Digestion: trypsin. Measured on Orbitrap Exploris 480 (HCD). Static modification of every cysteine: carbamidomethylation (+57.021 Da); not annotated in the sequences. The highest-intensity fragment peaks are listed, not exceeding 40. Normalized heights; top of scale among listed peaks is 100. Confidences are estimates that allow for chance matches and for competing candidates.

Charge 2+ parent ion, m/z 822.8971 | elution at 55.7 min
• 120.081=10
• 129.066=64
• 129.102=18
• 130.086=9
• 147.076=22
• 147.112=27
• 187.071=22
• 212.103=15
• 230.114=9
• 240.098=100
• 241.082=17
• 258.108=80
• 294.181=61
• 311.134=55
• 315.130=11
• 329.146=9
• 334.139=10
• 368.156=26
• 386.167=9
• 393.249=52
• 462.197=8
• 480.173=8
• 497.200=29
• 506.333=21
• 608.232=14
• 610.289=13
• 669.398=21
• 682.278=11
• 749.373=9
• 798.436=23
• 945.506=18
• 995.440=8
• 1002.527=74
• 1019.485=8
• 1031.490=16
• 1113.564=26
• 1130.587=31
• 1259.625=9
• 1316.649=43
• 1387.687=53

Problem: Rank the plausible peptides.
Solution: EQAGEQGFEYIVFK
Estimated probability: 99%
Lower-ranked matches: nothing close

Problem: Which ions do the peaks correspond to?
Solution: 120.081 = imm. F; 129.066 = int AG; 129.102 = y1-H2O; 130.086 = y1-NH3; 147.112 = y1; 187.071 = int GE; 230.114 = a2; 240.098 = b2-H2O; 241.082 = b2-NH3; 258.108 = b2; 294.181 = y2; 311.134 = b3-H2O; 315.130 = int GEQ; 329.146 = b3; 334.139 = int GFE; 368.156 = b4-H2O; 386.167 = b4; 393.249 = y3; 462.197 = int EQGF; 497.200 = b5-H2O; 506.333 = y4; 669.398 = y5; 682.278 = b7-H2O; 749.373 = y13-H2O²⁺; 798.436 = y6; 945.506 = y7; 1002.527 = y8; 1113.564 = y9-NH3; 1130.587 = y9; 1259.625 = y10; 1316.649 = y11; 1387.687 = y12

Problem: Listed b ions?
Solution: b2, b3 and b4.

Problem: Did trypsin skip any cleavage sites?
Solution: No missed cleavages.

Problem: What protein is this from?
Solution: Glycinin G4 (GY4, P02858, Glycine max), residues 490 to 503.

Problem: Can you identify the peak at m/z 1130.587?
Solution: At m/z 1130.587: y9, corresponding to the last 9 residues (QGFEYIVFK), charge 1+.